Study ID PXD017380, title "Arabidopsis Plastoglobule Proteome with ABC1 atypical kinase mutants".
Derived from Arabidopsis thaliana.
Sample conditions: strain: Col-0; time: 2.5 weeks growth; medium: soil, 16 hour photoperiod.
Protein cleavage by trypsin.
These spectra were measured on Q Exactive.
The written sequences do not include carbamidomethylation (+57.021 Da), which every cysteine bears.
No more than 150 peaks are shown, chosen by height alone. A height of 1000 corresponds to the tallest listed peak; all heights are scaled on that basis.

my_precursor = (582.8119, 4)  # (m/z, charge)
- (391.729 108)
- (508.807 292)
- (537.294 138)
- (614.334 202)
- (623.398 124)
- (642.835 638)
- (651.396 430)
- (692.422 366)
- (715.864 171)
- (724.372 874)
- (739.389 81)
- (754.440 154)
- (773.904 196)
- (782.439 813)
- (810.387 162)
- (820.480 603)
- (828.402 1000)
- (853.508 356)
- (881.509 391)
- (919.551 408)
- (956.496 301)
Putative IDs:
1. LNRPGIMVYGGTIKPGHFQDK - fairly confident, 90%
Precursor mass error: -1.0 ppm; Matched intensity: 76%; Bonds covered: 7 of 20; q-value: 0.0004; Precursor neutral mass: 2327.218 Da; Residues whose order the peaks leave open: L1-I6, G11-I13, P15-K21
Assignments:
391.729,b7^2
614.334,y11^2
623.398,a6
642.835,y12^2
651.396,b6
715.864,y13-NH3^2
724.372,y13^2
754.440,a7
773.904,y14^2
782.439,b7
810.387,y7-H2O
828.402,y7
853.508,a8
881.509,b8
956.496,y8